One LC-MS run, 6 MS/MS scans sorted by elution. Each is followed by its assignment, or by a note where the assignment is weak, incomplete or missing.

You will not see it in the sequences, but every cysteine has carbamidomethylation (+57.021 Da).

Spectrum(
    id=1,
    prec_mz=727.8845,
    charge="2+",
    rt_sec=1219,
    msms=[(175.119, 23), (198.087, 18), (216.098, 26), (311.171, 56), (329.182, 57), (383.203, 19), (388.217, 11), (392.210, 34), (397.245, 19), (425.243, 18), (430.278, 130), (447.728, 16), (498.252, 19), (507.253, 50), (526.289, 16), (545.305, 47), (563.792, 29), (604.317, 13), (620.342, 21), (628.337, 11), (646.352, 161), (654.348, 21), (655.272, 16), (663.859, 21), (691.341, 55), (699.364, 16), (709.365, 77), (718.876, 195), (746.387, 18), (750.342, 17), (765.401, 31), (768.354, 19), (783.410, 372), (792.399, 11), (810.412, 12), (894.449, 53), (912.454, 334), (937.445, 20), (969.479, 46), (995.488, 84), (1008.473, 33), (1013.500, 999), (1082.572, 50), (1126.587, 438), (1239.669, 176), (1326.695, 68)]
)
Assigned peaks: 175.119 y1 | 430.278 y4 | 545.305 y5 | 646.352 y6 | 783.410 y7 | 392.210 y7++ | 912.454 y8 | 1013.500 y9 | 507.253 y9++ | 1126.587 y10 | 563.792 y10++ | 1239.669 y11 | 620.342 y11++ | 1326.695 y12 | 663.859 y12++ | 216.098 b2 | 329.182 b3 | 628.337 y6-H2O | 765.401 y7-H2O | 383.203 y7-H2O++ | 894.449 y8-H2O | 447.728 y8-H2O++ | 995.488 y9-H2O | 498.252 y9-H2O++ | 198.087 b2-H2O | 311.171 b3-H2O | 425.243 b4-NH3 | 526.289 b5-NH3 | 654.348 b6-H2O | 1008.473 b9-NH3 | 718.876 precursor-H2O++
Top candidate: QSLITEHTDAIAR (firm, 99%)
Calculated monoisotopic mass: 1453.7525 Da; Mass error: +1.3 ppm

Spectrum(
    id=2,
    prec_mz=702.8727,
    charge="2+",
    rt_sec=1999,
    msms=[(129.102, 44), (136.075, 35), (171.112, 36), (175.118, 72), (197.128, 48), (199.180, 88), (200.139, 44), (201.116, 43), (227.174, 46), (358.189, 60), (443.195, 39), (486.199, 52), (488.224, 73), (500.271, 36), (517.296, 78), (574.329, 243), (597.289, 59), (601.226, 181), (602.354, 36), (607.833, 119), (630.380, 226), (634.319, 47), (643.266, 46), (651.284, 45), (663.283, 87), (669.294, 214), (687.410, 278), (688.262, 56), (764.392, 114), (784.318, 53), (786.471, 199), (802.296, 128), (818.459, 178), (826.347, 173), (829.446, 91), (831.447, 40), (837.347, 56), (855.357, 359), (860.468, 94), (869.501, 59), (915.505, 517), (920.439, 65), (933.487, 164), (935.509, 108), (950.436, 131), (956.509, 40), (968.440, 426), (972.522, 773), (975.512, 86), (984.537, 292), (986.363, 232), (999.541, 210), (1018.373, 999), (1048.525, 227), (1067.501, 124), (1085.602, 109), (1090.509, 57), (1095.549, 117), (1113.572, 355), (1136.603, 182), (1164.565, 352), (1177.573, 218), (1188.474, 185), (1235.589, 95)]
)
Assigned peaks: 517.296 y4 | 630.380 y5 | 786.471 y7 | 1048.525 y9 | 1177.573 y10 | 227.174 b2 | 129.102 y1-H2O | 500.271 y4-NH3 | 869.501 y8-CH4SO | 984.537 y9-CH4SO | 1113.572 y10-CH4SO | 199.180 a2
Top candidate: ILEDM[Oxidation]GVLQELK isolated at M+1 (fair, 70%); else anything else (speculative, 30%)

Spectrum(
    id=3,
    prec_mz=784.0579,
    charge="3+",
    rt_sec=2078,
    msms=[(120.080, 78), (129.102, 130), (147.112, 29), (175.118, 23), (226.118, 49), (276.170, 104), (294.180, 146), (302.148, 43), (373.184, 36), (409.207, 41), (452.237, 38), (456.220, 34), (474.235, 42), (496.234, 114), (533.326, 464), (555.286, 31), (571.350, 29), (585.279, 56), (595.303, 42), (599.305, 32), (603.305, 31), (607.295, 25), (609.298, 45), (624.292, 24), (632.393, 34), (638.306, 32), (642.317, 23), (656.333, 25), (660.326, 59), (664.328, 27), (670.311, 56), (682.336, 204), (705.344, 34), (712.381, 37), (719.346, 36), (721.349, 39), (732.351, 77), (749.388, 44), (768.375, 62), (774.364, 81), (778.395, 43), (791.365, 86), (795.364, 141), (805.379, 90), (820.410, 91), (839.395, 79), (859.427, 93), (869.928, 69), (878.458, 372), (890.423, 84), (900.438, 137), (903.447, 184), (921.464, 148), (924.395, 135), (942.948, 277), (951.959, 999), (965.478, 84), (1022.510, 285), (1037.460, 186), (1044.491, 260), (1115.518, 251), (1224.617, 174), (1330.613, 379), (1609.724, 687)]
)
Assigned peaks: none made
Top candidate: none found

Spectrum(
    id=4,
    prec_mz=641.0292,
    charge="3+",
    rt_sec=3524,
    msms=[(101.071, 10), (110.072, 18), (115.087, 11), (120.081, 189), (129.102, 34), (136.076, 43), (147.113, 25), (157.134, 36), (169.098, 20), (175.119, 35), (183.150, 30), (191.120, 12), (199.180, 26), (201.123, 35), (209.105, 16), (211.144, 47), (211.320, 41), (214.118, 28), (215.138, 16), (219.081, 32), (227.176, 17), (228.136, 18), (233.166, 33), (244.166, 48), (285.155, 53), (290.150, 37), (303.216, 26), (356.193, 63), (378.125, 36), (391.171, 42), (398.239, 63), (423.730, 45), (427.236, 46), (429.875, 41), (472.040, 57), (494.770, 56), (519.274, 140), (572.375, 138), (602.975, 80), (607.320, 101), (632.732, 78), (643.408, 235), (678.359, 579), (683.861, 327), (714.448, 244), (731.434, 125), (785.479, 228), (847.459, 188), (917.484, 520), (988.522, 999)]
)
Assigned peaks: 147.113 y1 | 572.375 y6 | 643.408 y7 | 714.448 y8 | 785.479 y9 | 607.320 b6 | 678.359 b7 | 423.730 b9++ | 917.484 b10 | 988.522 b11 | 494.770 b11++ | 129.102 y1-H2O | 115.087 a2 | 169.098 int AP | 209.105 int HA | 214.118 int AAA | 285.155 int AAAA | 290.150 int AAF | 110.072 imm H | 120.081 imm F
Top candidate: AADLVHAPAAAFAAAAAALVK isolated at M+1 (firm, 99%)
Calculated monoisotopic mass: 1919.0629 Da

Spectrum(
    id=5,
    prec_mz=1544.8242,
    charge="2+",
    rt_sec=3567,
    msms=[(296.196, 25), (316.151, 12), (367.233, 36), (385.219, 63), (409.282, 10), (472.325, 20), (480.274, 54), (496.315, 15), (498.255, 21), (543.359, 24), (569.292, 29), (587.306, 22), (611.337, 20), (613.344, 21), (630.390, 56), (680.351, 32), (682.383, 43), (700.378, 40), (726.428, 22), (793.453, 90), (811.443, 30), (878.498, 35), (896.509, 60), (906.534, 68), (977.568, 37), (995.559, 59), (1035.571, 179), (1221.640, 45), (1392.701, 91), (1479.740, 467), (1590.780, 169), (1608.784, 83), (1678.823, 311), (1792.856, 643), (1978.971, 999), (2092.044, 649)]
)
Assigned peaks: 472.325 y4 | 543.359 y5 | 630.390 y6 | 793.453 y7 | 906.534 y8 | 1035.571 y9 | 1221.640 y11 | 1392.701 y13 | 1479.740 y14 | 1678.823 y16 | 1792.856 y17 | 1978.971 y19 | 2092.044 y20 | 613.344 b6 | 700.378 b7 | 896.509 b9 | 995.559 b10 | 1590.780 y15-NH3 | 367.233 b4-H2O | 682.383 b7-H2O | 878.498 b9-H2O | 977.568 b10-H2O | 296.196 int PVV
Top candidate: IALSLDSPVVISVNAQSGNADELYSAALLR isolated at M+2 (firm, 99%)
Calculated monoisotopic mass: 3085.6295 Da

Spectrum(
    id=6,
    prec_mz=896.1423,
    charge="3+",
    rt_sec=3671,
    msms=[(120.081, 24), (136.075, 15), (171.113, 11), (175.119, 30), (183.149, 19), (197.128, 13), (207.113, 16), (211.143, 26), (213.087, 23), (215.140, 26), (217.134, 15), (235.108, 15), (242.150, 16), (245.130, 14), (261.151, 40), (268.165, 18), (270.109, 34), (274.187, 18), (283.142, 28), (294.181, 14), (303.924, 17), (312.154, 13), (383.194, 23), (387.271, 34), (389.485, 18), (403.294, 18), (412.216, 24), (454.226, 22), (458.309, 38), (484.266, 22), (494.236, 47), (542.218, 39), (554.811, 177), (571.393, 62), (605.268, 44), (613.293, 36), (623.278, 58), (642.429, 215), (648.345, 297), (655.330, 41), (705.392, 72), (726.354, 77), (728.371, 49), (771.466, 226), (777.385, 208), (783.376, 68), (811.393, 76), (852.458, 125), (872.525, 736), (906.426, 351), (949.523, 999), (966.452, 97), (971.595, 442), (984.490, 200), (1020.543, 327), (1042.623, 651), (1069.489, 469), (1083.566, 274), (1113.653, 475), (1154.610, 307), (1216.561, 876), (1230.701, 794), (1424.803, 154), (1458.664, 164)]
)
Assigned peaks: 175.119 y1 | 648.345 y6 | 777.385 y7 | 906.426 y8 | 1069.489 y9 | 1216.561 y10 | 1083.566 b9 | 1154.610 b10 | 215.140 a2 | 120.081 imm F | 136.075 imm Y
Top candidate: ELPPRDYLVALTVFYEEPTGAFR isolated at M+3 (good, 90%)
Calculated monoisotopic mass: 2682.3694 Da

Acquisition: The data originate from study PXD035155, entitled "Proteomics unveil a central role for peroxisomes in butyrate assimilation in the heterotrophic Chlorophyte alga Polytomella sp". Source species: Polytomella sp. SAG 198.80. The digest was prepared with trypsin. Analysis was carried out on Q Exactive HF.